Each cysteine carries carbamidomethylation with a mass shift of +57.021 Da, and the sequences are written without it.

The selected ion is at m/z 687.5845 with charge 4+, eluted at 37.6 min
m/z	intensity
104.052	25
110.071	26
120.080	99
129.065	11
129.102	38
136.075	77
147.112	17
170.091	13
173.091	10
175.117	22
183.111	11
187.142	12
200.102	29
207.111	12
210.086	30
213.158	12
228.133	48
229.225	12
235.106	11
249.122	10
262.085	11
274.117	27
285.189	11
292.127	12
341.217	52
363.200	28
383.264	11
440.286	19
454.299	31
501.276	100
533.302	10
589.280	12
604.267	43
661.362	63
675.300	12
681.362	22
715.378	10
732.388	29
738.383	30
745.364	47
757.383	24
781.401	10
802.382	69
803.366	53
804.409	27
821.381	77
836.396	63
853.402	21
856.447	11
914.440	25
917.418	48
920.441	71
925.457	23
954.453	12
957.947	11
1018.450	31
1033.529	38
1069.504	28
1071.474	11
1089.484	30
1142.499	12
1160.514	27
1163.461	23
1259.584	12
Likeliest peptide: NM(+15.99)ITGAAQMDGGILVVAATDGPM(+15.99)PQTR (confident)
Modified residues: oxidation on M2 and oxidation on M23
Formula: C113H191N33O40S3
Precursor mass error: +0.0 ppm
Intensity explained: 43%
Backbone bonds with an ion: 14 of 26
Source protein: Elongation factor Tu-B (tufB, Q9KUZ6)
Position in protein: 91-117
Organism: Vibrio cholerae
Residues whose order the peaks leave open: N1-M2, I3-A6, M9-G12, I13-V15, P22-M23, P24-T26
What each peak is:
104.052  M immonium
175.117  y1
200.102  GAA internal
228.133  GGI internal
262.085  b2
341.217  GGIL internal
383.264  GILV internal
501.276  y4
604.267  b6
675.300  b7
681.362  y6-CH4SO
738.383  y7-CH4SO
745.364  y6
802.382  y7
803.366  b8
853.402  y8-CH4SO
917.418  y8
954.453  y9-CH4SO
1018.450  y9
1071.474  y10-H2O
1089.484  y10
1142.499  y11-H2O
1160.514  y11
1163.461  b12
1259.584  y12

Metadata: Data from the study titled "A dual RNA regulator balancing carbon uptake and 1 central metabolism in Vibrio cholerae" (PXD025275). The sample was obtained from Vibrio cholerae O1 biovar El Tor str. N16961. Sample conditions: material: cell lysate immunoprecipitate; genotype: wild type with empty vector control; treatment: anti-FLAG pull-down; medium: LB; time: mid-log phase. The sample was digested using trypsin. Tandem mass spectra were obtained on Q Exactive Plus by means of HCD fragmentation.